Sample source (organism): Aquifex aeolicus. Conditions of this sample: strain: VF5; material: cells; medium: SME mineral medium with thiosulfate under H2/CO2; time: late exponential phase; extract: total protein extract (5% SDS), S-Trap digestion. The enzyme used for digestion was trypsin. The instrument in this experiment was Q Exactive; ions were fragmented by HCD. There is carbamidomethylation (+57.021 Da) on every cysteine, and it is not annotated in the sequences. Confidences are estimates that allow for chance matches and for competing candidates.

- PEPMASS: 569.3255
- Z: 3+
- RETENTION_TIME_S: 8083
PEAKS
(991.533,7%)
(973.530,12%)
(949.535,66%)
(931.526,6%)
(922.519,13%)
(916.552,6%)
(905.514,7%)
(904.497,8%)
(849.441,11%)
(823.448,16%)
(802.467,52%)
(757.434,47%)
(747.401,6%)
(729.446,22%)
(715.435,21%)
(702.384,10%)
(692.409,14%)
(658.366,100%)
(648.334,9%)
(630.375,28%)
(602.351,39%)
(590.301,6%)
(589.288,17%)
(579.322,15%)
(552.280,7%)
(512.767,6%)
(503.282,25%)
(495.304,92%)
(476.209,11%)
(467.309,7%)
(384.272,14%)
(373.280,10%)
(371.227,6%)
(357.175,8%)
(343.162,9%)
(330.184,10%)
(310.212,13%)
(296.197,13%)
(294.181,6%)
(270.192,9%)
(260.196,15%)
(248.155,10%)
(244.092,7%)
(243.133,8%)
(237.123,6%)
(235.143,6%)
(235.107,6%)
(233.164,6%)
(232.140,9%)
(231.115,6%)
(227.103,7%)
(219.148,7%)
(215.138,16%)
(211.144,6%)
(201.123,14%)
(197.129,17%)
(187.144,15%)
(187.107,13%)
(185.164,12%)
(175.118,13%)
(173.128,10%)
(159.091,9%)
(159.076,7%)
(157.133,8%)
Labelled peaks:
  260.196 y2
  503.282 y4
  602.351 y5
  715.435 y6
  802.467 y7
  949.535 y8
  270.192 b2
  495.304 b4
  248.155 b4++
  658.366 b5
  757.434 b6
  904.497 b7
  991.533 b8
  371.227 y3-H2O
  931.526 y8-H2O
  175.118 b3-H2O++
  973.530 b8-H2O
  467.309 a4
  630.375 a5
  173.128 internal SL-CO
  201.123 internal SL
  211.144 internal LP
  215.138 internal EL-CO
  235.107 internal FS
  243.133 internal EL
  244.092 internal NE
  343.162 internal VNE
  357.175 internal NEL
Best hit: RLPQYVFSLVNELK (0.99)
Elemental formula: C80H128N20O21 | Mass error: -0.9 ppm | Backbone bonds with an ion: 9 of 13 | From protein: Aminotransferase (aspC2, O67864)